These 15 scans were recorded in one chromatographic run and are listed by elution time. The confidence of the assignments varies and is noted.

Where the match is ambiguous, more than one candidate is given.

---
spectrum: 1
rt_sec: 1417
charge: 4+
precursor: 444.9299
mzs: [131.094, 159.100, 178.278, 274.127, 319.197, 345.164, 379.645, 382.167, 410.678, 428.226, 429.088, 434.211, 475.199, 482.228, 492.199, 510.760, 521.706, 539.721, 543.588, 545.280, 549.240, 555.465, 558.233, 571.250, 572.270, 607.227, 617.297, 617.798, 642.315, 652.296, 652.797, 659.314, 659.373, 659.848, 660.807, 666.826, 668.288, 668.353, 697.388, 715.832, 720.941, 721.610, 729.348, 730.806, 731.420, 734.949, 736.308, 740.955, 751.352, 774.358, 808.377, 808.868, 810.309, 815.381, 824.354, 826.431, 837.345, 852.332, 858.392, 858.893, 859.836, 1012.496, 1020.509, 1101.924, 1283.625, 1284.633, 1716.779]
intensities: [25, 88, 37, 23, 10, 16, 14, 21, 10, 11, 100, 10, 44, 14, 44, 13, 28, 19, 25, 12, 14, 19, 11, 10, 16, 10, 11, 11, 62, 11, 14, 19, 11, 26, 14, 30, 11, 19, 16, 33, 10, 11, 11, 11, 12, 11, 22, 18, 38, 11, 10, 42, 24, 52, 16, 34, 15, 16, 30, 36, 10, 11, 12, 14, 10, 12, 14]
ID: no reliable match

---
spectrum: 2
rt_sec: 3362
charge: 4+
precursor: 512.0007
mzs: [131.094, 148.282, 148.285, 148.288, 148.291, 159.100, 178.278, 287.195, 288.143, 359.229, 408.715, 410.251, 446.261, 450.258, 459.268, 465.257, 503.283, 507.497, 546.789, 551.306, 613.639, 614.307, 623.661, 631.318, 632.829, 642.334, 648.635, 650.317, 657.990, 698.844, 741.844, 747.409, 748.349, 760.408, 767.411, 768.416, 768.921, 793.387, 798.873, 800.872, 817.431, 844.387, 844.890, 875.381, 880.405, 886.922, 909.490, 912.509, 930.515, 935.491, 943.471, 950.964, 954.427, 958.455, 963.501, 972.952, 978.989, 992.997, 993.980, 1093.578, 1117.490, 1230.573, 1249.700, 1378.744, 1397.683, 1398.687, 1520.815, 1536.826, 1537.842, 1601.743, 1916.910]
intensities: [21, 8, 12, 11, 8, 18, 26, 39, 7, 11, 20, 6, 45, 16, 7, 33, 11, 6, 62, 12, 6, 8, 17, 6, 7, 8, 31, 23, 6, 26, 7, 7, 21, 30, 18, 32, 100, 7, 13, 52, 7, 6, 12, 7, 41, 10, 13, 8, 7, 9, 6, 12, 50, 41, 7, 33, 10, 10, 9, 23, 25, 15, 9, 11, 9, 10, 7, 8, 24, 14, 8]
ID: unidentified

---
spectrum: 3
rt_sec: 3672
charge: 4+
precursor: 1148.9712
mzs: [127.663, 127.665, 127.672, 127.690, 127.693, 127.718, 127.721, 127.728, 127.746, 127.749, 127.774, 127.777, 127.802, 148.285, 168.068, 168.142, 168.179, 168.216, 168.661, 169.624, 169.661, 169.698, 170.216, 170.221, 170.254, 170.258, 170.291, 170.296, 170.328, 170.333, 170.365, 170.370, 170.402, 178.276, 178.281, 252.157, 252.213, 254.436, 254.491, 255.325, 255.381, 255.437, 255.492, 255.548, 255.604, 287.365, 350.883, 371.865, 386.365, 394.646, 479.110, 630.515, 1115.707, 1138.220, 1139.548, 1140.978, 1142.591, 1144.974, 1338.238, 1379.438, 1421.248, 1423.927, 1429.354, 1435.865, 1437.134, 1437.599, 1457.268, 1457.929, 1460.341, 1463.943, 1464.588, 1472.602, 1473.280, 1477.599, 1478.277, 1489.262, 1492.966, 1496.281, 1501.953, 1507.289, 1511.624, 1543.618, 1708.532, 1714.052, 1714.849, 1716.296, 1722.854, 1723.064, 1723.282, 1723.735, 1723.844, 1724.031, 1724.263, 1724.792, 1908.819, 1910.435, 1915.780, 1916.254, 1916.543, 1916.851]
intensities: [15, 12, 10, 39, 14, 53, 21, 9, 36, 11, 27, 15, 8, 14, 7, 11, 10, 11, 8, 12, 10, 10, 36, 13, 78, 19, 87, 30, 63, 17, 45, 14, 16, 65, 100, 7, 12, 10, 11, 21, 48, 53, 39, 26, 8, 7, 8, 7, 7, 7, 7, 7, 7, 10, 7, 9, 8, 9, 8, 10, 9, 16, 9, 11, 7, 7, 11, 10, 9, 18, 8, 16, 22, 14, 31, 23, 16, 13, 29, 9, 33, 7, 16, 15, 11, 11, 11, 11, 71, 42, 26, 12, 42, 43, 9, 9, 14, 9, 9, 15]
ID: unidentified

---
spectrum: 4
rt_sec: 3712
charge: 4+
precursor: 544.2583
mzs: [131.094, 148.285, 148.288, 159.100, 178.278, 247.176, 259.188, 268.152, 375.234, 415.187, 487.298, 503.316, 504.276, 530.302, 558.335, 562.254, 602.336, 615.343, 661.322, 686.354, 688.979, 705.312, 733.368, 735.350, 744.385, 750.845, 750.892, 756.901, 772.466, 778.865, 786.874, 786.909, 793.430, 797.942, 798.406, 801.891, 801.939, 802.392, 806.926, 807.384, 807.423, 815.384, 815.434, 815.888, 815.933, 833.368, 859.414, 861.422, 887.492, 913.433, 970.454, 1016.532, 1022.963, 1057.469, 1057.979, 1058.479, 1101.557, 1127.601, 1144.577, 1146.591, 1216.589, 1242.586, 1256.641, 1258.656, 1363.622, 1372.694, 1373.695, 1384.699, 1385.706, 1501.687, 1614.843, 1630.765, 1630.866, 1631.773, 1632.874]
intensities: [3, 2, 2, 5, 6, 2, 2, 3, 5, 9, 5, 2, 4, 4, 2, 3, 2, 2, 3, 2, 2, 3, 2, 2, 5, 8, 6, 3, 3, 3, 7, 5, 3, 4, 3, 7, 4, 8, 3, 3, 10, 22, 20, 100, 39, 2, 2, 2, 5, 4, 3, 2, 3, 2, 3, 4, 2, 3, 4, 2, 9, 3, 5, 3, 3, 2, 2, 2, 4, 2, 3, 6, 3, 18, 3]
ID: unassigned

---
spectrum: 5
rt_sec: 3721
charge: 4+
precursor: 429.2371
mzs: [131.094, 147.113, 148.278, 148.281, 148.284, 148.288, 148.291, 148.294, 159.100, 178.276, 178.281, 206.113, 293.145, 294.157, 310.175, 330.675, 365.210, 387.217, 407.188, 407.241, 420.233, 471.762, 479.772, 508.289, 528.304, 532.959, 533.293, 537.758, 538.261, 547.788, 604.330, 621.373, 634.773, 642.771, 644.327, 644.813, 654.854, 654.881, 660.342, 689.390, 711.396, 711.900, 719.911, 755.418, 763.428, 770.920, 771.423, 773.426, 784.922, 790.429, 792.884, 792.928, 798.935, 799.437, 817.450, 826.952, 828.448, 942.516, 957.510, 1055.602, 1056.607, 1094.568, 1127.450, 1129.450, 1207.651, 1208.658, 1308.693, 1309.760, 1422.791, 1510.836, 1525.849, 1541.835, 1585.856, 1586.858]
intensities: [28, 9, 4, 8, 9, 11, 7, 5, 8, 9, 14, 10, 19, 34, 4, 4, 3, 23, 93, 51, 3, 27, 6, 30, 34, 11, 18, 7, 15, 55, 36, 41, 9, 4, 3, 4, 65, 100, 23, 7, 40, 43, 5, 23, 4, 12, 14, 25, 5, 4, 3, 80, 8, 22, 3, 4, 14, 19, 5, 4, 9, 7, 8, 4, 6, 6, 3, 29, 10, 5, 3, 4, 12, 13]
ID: unknown

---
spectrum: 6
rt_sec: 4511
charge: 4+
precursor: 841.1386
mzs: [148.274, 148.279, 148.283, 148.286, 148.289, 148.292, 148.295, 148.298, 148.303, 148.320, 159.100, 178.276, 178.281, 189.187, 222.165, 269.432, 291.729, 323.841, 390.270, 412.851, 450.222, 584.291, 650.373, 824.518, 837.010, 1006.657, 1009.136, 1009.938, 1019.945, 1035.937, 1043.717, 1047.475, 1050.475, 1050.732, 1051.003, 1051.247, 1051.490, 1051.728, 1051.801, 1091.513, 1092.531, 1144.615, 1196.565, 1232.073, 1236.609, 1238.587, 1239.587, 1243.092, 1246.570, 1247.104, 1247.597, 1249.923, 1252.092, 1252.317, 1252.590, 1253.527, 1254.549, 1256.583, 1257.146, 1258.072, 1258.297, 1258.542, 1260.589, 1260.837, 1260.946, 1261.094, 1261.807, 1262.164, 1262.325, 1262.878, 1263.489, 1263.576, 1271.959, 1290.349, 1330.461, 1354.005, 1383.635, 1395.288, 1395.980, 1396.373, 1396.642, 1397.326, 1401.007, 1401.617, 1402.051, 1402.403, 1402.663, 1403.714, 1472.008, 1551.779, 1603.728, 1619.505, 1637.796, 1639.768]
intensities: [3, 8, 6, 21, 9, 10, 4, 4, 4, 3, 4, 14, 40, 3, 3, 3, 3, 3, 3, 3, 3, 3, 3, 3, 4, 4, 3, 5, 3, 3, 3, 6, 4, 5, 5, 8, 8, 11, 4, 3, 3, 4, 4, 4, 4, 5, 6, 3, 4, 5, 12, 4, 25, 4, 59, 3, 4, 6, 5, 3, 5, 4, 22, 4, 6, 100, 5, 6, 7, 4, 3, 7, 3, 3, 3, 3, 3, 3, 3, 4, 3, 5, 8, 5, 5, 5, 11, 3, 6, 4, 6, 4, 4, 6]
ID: no confident match

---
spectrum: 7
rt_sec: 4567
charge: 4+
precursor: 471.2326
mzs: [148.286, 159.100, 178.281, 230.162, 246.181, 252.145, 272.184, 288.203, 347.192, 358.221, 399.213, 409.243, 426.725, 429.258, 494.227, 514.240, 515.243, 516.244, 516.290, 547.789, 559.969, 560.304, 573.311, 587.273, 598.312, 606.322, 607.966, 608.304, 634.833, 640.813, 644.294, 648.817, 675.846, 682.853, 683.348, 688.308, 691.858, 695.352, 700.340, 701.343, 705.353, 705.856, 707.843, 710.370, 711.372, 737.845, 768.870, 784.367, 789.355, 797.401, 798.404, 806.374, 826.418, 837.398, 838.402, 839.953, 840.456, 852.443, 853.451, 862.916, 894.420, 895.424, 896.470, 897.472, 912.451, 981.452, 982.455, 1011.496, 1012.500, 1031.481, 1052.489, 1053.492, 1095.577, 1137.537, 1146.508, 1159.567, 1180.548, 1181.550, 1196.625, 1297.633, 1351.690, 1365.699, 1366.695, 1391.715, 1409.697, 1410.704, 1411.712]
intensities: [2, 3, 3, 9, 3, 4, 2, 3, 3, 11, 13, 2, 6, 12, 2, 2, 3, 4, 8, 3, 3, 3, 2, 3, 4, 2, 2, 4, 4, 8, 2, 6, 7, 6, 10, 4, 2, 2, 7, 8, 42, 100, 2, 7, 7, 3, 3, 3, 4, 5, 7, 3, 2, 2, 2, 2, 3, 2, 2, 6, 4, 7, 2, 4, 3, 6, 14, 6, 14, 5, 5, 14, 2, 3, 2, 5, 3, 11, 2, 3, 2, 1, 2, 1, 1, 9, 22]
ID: none found

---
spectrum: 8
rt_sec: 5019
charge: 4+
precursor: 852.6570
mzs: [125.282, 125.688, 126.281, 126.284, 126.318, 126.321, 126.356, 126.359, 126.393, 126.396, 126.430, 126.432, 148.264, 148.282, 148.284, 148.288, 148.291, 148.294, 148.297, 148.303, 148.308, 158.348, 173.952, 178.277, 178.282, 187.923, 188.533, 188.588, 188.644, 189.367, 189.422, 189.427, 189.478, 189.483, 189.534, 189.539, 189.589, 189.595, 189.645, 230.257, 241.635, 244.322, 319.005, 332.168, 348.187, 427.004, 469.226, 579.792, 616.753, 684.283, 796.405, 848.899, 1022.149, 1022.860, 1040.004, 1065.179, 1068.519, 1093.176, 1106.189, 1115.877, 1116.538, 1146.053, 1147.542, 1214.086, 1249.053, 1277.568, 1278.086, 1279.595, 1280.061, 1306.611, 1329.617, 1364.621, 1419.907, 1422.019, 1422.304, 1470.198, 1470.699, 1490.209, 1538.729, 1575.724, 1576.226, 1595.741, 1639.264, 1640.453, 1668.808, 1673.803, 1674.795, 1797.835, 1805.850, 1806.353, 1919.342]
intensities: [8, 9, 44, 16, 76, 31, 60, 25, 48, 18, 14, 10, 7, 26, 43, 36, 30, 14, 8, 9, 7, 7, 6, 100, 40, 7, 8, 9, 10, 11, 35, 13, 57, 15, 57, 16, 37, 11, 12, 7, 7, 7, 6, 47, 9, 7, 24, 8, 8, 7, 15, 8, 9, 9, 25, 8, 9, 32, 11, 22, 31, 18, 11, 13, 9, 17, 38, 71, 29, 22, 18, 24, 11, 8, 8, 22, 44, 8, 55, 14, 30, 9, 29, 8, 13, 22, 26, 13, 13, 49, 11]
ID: unassigned

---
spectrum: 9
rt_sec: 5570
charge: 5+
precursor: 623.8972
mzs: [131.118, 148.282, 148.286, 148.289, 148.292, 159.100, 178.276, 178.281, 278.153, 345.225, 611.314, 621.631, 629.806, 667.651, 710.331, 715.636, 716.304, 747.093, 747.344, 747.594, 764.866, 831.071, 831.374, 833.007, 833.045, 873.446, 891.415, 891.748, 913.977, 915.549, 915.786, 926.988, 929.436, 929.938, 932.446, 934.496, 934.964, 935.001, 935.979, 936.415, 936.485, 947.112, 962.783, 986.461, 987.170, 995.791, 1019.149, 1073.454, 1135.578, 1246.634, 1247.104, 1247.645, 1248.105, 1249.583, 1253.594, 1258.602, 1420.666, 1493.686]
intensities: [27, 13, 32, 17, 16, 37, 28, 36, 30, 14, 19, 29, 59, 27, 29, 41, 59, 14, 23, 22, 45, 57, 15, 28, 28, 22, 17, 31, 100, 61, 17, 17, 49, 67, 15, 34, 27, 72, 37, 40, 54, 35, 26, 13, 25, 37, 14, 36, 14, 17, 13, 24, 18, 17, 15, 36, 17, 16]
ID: unassigned

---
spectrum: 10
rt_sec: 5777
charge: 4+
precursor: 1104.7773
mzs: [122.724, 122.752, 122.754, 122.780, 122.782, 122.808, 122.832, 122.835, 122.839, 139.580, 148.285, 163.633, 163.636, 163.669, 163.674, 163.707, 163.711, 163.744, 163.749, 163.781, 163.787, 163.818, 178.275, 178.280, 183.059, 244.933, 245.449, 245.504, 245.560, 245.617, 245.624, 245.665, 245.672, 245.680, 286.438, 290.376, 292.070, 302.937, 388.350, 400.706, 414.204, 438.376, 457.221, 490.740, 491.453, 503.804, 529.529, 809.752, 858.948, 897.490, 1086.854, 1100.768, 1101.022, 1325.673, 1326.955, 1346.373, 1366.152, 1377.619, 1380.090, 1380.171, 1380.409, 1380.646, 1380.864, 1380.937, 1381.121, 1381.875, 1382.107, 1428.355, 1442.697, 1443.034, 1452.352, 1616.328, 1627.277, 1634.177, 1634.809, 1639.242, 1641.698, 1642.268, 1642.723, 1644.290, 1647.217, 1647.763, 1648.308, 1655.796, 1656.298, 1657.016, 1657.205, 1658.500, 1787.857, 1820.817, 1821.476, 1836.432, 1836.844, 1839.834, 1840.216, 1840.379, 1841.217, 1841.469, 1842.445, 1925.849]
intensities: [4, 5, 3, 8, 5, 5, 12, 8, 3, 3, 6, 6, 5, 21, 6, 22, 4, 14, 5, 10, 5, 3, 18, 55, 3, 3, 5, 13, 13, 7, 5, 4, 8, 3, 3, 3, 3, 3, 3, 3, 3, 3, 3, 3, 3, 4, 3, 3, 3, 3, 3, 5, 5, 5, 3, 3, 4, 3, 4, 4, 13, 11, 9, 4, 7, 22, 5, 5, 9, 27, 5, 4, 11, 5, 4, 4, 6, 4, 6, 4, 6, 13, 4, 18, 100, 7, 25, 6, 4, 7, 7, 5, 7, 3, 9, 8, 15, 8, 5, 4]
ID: unidentified

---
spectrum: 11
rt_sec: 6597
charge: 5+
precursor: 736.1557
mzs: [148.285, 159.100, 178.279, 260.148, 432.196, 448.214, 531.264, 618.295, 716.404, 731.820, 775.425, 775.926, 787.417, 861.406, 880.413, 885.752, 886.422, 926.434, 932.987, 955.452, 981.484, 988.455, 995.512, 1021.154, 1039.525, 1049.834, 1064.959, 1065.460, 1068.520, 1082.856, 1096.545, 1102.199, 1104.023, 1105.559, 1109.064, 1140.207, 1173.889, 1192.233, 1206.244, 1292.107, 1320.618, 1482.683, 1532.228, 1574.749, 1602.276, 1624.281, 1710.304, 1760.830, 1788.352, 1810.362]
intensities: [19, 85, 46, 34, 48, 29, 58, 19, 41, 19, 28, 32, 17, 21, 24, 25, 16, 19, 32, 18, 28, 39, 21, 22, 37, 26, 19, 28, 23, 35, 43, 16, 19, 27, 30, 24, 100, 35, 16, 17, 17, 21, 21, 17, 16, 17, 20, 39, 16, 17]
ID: SEINRVDAHGNILLAPM[Oxidation]DVHNEMNEVAGSVGDTR
Conf.: 85%
Could also be: nothing close
Elemental formula: C151H246N48O55S2
Peaks accounted for: 1173.89 is c33+++ | 159.10 is z1 | 531.26 is z5 | 432.20 is z4 | 1096.55 is c10 | 716.40 is c6 | 1039.53 is c9 | 1082.86 is c30+++ | 260.15 is z2 | 932.99 is c17++ | 775.93 is c14++ M+1 | 448.21 is y4 | 775.43 is c14++ | 1065.46 is z20++ M+1 | 1049.83 is c29+++ | 880.41 is z25+++ | 1140.21 is c32+++ | 861.41 is z24+++ | 618.30 is z6 | 731.82 is z14++ | 1064.96 is z20++

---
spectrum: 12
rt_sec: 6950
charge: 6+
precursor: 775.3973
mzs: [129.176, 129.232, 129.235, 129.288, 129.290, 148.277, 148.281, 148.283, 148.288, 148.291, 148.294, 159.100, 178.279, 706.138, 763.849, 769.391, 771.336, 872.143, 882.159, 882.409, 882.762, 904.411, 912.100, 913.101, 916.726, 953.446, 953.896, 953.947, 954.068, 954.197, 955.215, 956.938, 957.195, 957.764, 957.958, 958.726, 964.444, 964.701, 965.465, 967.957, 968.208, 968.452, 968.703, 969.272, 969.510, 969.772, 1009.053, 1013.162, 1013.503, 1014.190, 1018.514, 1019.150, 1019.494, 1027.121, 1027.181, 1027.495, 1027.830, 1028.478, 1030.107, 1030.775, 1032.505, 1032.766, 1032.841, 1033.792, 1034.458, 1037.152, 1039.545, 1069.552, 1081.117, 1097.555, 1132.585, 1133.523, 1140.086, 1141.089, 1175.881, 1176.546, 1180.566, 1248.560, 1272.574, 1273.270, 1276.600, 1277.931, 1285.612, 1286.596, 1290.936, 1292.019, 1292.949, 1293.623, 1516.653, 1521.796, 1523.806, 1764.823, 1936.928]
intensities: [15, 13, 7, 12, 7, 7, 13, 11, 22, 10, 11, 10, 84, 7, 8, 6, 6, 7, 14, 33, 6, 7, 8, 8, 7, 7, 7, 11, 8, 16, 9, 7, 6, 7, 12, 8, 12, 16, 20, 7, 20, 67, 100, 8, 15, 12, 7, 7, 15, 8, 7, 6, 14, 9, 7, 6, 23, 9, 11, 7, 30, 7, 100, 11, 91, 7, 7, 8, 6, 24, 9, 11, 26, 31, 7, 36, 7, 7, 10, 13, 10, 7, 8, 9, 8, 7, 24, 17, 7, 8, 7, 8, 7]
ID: unknown

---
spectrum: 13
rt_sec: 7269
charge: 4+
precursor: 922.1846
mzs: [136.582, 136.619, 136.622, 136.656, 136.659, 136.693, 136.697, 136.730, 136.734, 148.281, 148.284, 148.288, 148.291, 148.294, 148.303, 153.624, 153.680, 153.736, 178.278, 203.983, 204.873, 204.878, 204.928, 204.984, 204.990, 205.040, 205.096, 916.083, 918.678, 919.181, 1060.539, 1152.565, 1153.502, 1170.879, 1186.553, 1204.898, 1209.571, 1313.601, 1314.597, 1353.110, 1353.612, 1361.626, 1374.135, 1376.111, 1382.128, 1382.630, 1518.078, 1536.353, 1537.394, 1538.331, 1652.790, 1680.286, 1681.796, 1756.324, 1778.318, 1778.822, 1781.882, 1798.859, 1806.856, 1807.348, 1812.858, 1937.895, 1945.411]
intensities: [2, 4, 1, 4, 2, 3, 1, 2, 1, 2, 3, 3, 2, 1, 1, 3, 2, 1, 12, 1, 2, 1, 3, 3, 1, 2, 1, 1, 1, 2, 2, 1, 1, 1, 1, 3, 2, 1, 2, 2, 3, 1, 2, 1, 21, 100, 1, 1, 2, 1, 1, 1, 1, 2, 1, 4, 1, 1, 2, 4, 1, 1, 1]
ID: unknown

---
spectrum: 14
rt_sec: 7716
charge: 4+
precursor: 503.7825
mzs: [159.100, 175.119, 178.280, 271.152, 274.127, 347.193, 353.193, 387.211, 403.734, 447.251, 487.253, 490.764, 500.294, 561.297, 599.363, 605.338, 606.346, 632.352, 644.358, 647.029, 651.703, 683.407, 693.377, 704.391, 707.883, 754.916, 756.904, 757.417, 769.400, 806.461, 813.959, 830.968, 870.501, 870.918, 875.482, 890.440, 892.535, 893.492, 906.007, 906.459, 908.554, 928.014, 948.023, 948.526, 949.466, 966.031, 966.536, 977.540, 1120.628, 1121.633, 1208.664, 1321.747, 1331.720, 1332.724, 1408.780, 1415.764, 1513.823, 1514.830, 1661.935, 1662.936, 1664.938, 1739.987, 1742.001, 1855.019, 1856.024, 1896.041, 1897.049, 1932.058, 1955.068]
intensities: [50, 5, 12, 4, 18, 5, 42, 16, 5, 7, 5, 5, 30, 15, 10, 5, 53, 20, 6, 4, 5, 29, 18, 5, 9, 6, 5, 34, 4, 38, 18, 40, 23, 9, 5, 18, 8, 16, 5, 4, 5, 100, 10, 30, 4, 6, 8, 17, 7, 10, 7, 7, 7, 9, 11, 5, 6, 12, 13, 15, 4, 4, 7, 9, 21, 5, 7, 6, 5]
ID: no reliable match

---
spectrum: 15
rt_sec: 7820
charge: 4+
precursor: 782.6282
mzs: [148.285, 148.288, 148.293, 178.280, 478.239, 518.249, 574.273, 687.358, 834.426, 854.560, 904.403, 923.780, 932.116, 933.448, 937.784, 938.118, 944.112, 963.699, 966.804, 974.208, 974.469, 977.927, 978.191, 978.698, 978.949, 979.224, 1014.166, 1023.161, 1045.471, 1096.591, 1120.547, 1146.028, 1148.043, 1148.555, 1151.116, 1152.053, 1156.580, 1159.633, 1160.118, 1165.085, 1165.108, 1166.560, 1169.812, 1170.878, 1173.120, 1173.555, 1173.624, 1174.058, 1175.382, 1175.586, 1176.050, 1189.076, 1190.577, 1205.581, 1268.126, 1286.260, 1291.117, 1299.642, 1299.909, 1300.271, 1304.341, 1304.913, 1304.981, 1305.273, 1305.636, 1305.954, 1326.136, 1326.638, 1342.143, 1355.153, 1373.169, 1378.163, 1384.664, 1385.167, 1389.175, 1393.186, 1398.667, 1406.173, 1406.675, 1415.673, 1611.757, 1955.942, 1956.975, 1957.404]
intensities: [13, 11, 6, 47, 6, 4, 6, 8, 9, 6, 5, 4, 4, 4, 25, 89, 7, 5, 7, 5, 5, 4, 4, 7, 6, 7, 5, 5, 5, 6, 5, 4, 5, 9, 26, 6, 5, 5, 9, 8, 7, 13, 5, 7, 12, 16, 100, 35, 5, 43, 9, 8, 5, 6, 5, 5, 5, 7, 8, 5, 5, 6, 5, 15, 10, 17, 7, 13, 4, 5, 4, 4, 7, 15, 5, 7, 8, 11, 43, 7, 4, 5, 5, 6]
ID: none found

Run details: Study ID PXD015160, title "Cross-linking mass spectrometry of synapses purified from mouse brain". Derived from Mus musculus. The sample: material: hippocampal synaptosomes; treatment: DSSO cross-linking. Protease for the digest: trypsin. The instrument was LTQ Orbitrap, and the fragmentation method was ETD.